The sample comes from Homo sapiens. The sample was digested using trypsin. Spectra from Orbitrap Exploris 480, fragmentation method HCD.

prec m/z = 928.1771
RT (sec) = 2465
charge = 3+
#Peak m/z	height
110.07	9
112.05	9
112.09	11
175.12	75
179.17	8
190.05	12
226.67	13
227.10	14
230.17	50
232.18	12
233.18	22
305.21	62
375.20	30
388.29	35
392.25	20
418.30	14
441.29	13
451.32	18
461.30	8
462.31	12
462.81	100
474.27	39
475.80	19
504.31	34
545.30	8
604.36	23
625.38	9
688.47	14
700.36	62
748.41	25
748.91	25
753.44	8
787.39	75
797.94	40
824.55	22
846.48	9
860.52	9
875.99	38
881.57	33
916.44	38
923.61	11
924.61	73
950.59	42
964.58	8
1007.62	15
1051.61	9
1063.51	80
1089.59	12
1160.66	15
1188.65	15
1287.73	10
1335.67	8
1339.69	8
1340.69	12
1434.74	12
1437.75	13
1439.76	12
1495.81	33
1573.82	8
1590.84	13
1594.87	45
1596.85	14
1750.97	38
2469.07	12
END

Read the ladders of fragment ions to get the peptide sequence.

The neutral mass is 2781.509 Da for the 3+ precursor at m/z 928.1771.

Start at 19.018 (water plus a proton) and follow the y series from the C-terminus:
y1 175.12: +156.10 = R
y3 375.20: +200.08 = possibly A + E, or C + P (order not shown)
y4 474.27: +99.07 = V
y6 700.36: +226.09 = possibly E + P (order not shown)
y7 787.39: +87.03 = S
y8 916.44: +129.05 = E
y9 1063.51: +147.07 = F
y10 1495.81: +432.30 = K(+304.21)
y11 1594.87: +99.06 = V
y ion 1750.97: +156.10 = possibly R, or G + V (order not shown)
From the final y ion to the whole peptide (MH+): 1031.55 = an open gap

b ions, from the N-terminus, starting at a proton (1.007):
b1 392.25: +391.24 = S with the terminal +304.21
b2 824.55: +432.30 = K(+304.21)
b3 881.57: +57.02 = G
b ion 1089.59: +208.02 = an open gap
b ion 1188.65: +99.06 = V
b ion 1287.73: +99.08 = V

Joining the ladders at b 881.57 and y 1750.97: 150.98 = C(+47.98)
Joining the ladders at b 1089.59 and y 1750.97: 57.04 = G

Combined: [TMTpro]-SK[TMTpro]GC[Trioxidation]GVVK[TMTpro]FES[gap 226.09]V[gap 200.08]R. These steps give only the mass of each gap.

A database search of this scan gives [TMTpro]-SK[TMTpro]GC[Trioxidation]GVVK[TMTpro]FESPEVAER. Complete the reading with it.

PE accounts for the 226.09 gap (calc. 226.095).
AE accounts for the 200.08 gap (calc. 200.080).
The whole peptide comes to 2781.515 Da, against 2781.509 measured.

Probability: 0.90
Annotation:
1063.51: y_9
787.39: y_7
175.12: y_1
305.21: cleaved tag
700.36: y_6
1594.87: y_11
797.94: y_11++
474.27: y_4
1750.97: y_13
916.44: y_8
875.99: y_13++
1495.81: y_10
881.57: b_3
375.20: y_3
748.91: y_10++ iso1
748.41: y_10++
824.55: b_2
392.25: b_1
1188.65: b_6
1160.66: a_6
227.10: int. PE
688.47: int. GVVK[TMTpro]
441.29: b_3++
1089.59: b_5
112.09: imm R-NH3
1287.73: b_7
860.52: b_8++
545.30: b_5++